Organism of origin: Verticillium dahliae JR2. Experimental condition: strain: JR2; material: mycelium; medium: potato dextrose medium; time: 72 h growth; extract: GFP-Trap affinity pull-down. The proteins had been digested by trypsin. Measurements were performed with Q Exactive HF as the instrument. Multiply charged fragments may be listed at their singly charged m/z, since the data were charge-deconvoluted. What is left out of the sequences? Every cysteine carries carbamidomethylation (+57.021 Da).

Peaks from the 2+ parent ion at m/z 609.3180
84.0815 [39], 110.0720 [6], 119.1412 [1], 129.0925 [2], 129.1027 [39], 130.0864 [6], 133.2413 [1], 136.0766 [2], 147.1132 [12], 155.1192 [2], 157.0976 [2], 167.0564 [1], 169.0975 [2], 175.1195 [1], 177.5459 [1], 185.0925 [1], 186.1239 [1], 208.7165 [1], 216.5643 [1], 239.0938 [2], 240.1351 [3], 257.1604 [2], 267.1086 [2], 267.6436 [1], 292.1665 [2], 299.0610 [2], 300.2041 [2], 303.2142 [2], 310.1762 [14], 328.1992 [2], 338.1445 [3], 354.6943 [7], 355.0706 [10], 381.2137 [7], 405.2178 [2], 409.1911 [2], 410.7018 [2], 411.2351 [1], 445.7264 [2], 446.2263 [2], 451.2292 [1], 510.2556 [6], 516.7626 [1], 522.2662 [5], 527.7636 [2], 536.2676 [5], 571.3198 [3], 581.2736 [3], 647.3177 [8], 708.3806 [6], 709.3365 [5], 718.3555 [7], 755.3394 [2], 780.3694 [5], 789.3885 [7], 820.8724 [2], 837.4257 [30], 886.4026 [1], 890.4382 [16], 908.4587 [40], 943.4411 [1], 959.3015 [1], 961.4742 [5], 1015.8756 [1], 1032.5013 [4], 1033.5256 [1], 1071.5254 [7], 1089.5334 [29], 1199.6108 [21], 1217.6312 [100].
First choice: KGAATAAHEAYK
Certainty: firm
Chemical formula: C53H84N16O17
Calculated mass: 1216.6200 Da
Precursor mass error: +1.2 ppm
Intensity explained: 83%
Backbone bonds with an ion: 11 of 11
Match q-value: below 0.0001
Protein match: 14-3-3 domain-containing protein (BJF96_g7438, A0A2J8BWQ1)
Measured neutral mass: 1216.621 Da
Fragment ions: prec 1217.63, b10 908.46, immonium K-NH3 84.08, y1-H2O 129.10, b9 837.43, y11 1089.53, y8 890.44, y2 310.18, y1 147.11, y5 647.32, y7 789.39, b8^2 354.69, y6 718.36, b11 1071.53, y3 381.21, b8 708.38, immonium H 110.07, y1-NH3 130.09, y4 510.26, y9 961.47, b11^2 536.27, y10 1032.50, b3-NH3 240.14, internal AHE 338.14, b7 571.32, immonium Y 136.08, b10-NH3^2 446.23, y8^2 445.73, b3 257.16, b9-NH3^2 410.70, b4 328.20, a4 300.20, y2-H2O 292.17, internal HE 267.11, b2-NH3 169.10, b5-H2O 411.24, b2 186.12, y10^2 516.76